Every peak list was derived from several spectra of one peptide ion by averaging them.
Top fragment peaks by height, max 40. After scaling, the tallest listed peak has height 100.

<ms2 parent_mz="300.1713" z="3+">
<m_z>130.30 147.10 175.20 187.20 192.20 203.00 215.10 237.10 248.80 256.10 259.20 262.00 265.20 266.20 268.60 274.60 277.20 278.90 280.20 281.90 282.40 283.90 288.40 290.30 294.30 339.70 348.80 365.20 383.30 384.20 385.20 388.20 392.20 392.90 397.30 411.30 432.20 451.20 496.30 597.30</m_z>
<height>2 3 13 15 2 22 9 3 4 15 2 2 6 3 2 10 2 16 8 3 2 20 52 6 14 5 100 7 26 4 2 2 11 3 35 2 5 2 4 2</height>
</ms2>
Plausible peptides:
1. DSVTLVHK	high, 99%
Modifications: none
Residues the ladder does not order: V3-T4, V6-H7
Peak annotations: 147.10 = y1, 203.00 = b2, 248.80 = y4(2+), 283.90 = y2 or b3-18, 294.30 = p-18(3+), 348.80 = y6(2+), 365.20 = y3-18, 383.30 = y3, 384.20 = y3 13C, 392.20 = y7(2+), 496.30 = y4

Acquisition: Sample origin: Escherichia coli. Fragmentation by CID. The fragment scans are low resolution (about ±0.5 m/z).